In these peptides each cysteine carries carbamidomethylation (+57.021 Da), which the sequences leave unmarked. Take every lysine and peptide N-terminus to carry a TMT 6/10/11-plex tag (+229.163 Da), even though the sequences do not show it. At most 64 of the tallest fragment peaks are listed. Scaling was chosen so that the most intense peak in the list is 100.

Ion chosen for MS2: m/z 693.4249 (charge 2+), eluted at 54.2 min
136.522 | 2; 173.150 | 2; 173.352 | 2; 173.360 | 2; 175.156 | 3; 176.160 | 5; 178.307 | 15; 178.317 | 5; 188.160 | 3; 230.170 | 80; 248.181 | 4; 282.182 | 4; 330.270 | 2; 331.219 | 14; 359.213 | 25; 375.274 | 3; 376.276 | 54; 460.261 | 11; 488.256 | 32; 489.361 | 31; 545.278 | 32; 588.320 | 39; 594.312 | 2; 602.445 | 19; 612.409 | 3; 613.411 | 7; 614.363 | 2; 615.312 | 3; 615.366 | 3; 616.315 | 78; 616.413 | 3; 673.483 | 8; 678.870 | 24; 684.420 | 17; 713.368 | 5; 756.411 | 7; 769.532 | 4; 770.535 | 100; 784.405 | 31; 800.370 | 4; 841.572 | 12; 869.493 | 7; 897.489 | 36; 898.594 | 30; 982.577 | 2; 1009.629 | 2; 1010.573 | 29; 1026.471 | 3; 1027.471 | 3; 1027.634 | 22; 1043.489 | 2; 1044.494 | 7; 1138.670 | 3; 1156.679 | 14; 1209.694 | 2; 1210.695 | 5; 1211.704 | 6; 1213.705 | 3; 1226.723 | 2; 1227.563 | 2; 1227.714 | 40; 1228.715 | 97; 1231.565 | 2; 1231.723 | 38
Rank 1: EEGAPALLK, probability 99%
PTMs: only the fixed ones
Molecular formula: C57[13C]8H110N12[15N]2O18
Calculated mass: 1384.8332 Da
Precursor mass error: +1.5 ppm
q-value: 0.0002
Observed mass: 1384.835 Da
Residues whose order the peaks leave open: none
What each peak is:
376.276  y1
489.361  y2
602.445  y3
673.483  y4
770.535  y5
841.572  y6
898.594  y7
1027.634  y8
359.213  b1
488.256  b2
545.278  b3
616.315  b4
713.368  b5
784.405  b6
897.489  b7
1010.573  b8
1009.629  y8-H2O
331.219  a1
460.261  a2
588.320  a4
756.411  a6
869.493  a7
982.577  a8
684.420  parent-H2O^2
282.182  internal PAL
230.170  intact tag

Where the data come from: The sample was sourced from Arabidopsis thaliana. Proteolysis: trypsin. Run on Orbitrap Fusion Lumos, fragmented with HCD.